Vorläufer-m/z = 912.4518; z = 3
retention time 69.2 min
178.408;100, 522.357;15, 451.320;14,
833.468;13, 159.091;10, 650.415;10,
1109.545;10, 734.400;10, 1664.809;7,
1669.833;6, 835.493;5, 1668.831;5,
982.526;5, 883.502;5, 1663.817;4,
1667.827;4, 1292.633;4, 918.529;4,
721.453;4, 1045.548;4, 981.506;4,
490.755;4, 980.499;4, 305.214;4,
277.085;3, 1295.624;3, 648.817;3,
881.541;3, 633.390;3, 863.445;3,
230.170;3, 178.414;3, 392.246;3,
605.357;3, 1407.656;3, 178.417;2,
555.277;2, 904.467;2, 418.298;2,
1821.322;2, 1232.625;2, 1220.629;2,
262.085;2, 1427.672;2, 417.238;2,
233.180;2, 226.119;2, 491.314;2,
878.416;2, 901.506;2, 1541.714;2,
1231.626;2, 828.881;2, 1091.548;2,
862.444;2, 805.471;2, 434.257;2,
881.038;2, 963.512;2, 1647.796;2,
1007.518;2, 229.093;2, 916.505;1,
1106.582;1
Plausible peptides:
#1 [+304.2071]-SVNEVM[+15.9949]EWMNNVM[+15.9949]NAQAK[+304.2071] | confident, 98%
Matched intensity: 40%; Stretches of unproven order: M9-V12
Annotation: 522.357 y2 | 451.320 y1 | 833.468 b5 | 159.091 immonium W | 650.415 y3 | 1109.545 b7 | 734.400 b4 | 835.493 y5 | 982.526 y6 | 918.529 y6-64 | 721.453 y4 | 1045.548 b7-64 | 981.506 b6 13C | 980.499 b6 | 305.214 cleaved tag | 1295.624 b8 | 633.390 y3-17 | 392.246 b1 | 605.357 b3 | 1232.625 b8-64 13C | 491.314 b2 | 1231.626 b8-64 | 805.471 a5 | 916.505 b6-64

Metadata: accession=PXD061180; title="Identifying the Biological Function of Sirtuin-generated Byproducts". Sample source (organism): Homo sapiens. Sample details: strain: HCT116; material: cell lysate; extract: soluble fraction after 48-58 °C heat gradient; multiplexed treatments: water control, O-acetyl-ADP-ribose, ADP-ribose, nicotinamide, NAD, AMP (1 mM each). The digesting enzyme was trypsin. Instrument: Orbitrap Fusion Lumos (fragmentation by HCD).